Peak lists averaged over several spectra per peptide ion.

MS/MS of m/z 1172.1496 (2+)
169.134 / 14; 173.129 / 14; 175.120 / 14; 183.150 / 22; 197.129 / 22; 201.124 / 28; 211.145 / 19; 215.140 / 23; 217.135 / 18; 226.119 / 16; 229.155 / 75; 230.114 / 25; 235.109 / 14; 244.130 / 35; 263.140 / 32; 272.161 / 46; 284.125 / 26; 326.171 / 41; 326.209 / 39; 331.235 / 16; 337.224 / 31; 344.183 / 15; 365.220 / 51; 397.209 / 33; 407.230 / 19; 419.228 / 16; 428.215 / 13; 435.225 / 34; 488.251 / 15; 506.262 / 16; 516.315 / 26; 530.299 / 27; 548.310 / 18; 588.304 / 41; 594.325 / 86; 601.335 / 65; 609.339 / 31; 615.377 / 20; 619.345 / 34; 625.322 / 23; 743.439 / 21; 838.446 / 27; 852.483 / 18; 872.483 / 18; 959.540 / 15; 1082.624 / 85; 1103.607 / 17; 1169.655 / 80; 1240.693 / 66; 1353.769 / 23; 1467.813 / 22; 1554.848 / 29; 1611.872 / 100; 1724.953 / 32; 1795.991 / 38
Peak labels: 1611.872: y16; 1082.624: y10; 1169.655: y11; 1240.693: y12; 601.335: b6-H2O; 272.161: b3; 1795.991: y18; 435.225: b4; 619.345: b6; 1724.953: y17; 1554.848: y15; 201.124: b2; 530.299: b5-H2O; 516.315: y5; 1353.769: y13; 183.150: internal PL-CO; 1467.813: y14; 743.439: y7; 615.377: y6; 407.230: a4; 211.145: internal PL; 872.483: y8; 548.310: b5; 1103.607: b11; 419.228: internal AYIA; 331.235: y3; 173.129: a2; 235.109: internal AY
Assignment: TVAYIAIGSNLASPLEQVNAALK
Confidence: 99%
Could also be: none found
Mods: none; Formula: C105H175N27O33; Calculated mass: 2342.2846 Da; From protein: 2-amino-4-hydroxy-6-hydroxymethyldihydropteridine pyrophosphokinase (folK, P26281); Position in protein: 2-24; Taxon: Escherichia coli

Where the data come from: The sample material stems from Escherichia coli. Fragmentation used: HCD.